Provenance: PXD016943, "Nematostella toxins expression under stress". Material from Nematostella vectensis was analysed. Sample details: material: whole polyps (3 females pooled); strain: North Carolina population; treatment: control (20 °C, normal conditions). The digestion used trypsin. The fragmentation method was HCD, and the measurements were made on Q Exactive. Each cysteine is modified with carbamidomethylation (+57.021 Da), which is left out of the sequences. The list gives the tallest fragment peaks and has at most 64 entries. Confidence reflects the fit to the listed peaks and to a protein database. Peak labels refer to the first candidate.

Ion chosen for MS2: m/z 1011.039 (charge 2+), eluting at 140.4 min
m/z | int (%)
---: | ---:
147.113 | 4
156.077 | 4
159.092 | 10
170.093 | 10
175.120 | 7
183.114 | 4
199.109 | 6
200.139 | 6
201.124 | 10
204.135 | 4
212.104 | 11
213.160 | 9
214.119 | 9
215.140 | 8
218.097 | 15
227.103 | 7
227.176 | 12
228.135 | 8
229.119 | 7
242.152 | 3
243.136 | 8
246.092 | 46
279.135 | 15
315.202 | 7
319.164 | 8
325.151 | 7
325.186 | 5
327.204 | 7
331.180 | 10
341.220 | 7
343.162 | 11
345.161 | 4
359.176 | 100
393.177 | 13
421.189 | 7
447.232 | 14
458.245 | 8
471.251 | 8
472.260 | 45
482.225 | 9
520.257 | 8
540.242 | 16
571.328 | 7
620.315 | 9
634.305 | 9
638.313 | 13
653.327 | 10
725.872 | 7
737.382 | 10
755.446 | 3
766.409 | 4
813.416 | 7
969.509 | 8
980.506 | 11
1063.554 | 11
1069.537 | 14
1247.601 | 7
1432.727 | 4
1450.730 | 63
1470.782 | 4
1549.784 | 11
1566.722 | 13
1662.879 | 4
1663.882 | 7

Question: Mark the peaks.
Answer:
y1 147.113
y2 204.135
y3 319.164
y4 482.225
y6 638.313
y7 737.382
y10 980.506
y14 1450.730
y14++ 725.872
y15 1549.784
y16 1662.879
b2 246.092
b3 359.176
b4 472.260
b5 571.328
y14-H2O 1432.727
a2 218.097
a3 331.180
int PE-CO 199.109
int IV 213.160
int PE 227.103
int II 227.176
y16 isotope 1663.882

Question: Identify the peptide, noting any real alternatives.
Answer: NMIIVPEMIGSVVGVYN(+0.98)GK
Conf.: secure

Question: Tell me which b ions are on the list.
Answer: b2, b3, b4 and b5.

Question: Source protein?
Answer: 40S ribosomal protein S15 (NEMVEDRAFT_v1g181408, A7RS93), residues 86 to 104.

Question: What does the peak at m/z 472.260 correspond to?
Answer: The peak at m/z 472.260 is the ion b4, which here means the first 4 residues (NMII), charge 1+.

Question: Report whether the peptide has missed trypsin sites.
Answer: Count: 0.